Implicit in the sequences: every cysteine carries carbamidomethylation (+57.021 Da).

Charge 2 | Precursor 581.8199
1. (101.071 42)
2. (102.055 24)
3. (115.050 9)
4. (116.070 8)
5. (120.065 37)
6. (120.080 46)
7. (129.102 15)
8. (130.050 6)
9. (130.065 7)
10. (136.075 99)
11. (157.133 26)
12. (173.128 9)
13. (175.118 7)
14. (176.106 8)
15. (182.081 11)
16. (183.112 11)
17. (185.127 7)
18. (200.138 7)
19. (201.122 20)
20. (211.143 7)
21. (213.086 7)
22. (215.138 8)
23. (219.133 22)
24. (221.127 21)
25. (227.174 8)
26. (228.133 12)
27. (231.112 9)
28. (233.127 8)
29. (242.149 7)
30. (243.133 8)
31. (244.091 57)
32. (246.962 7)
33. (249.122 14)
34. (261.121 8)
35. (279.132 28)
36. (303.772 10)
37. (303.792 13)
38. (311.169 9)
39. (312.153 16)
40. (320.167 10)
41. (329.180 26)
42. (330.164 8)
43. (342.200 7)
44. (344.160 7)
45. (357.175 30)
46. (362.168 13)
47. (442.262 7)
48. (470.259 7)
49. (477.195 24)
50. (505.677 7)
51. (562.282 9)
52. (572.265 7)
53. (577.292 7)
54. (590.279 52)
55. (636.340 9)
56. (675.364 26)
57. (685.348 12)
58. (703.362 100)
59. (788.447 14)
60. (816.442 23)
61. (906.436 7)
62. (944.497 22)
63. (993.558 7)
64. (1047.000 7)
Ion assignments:
| m/z | ion |
|---|---|
| 120.065 | y1 |
| 219.133 | y2 |
| 211.143 | b2 |
| 590.279 | b5 |
| 703.362 | b6 |
| 816.442 | b7 |
| 944.497 | b8 |
| 102.055 | y1-18 |
| 201.122 | y2-18 |
| 329.180 | y3-18 |
| 330.164 | y3-17 |
| 442.262 | y4-18 |
| 572.265 | b5-18 |
| 685.348 | b6-18 |
| 562.282 | a5 |
| 675.364 | a6 |
| 788.447 | a7 |
| 200.138 | internal QV-28 |
| 227.174 | internal LI |
| 228.133 | internal QV |
| 233.127 | internal PY-28 |
| 242.149 | internal IQ |
| 261.121 | internal PY |
| 342.200 | internal DLI |
| 344.160 | internal PYT-18 |
| 362.168 | internal PYT |
| 470.259 | internal DLIQ |
| 477.195 | internal PYTD |
| 101.071 | immonium Q |
| 136.075 | immonium Y |
Proposed peptide: LPYTDLIQVT [firm, 99%]
Modified residues: none; Precursor error: -2.5 ppm; Backbone bonds with an ion: 6 of 9; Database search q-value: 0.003; Cleavage: one end was not made by the enzyme

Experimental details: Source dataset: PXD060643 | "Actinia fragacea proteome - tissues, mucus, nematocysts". Source organism: Actinia fragacea. Experimental condition: extract: SDT buffer protein extract, trypsin digest. Protease for the digest: trypsin. Instrument and fragmentation method: Q Exactive HF, HCD.